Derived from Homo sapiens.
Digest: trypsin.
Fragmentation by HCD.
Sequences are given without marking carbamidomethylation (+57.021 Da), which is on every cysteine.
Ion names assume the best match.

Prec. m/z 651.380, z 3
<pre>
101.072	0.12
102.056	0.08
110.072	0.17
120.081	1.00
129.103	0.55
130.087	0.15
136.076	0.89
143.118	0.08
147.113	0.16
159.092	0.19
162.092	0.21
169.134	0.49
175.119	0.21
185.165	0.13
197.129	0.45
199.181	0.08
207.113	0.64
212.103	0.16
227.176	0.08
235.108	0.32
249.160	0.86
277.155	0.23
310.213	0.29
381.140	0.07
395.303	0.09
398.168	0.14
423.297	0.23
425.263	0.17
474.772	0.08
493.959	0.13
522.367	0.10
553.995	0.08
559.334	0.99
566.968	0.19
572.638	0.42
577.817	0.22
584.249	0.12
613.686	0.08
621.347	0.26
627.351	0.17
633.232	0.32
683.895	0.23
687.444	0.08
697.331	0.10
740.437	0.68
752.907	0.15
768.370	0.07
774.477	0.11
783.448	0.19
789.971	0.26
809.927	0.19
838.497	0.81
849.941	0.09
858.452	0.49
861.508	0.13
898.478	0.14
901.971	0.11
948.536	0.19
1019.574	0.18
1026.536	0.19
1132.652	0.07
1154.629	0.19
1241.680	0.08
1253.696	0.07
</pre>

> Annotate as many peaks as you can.
101.072 -> Imm-Q, 110.072 -> Imm-H, 136.076 -> Imm-Y, 175.119 -> y1+, 249.160 -> a2+, 277.155 -> b2+, 310.213 -> int. PVL, 423.297 -> int. PVLL, 425.263 -> y3+, 522.367 -> int. PVLLV, 559.334 -> y15+++, 577.817 -> y10++, 613.686 -> y16+++, 627.351 -> y11++, 683.895 -> y12++, 740.437 -> y13++, 783.448 -> y7+, 789.971 -> y14++, 838.497 -> y15++, 898.478 -> y8+, 1026.536 -> y9+, 1154.629 -> y10+, 1253.696 -> y11+

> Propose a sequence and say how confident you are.
LYPVLLVKQDGSTIHIR (prob. 99%)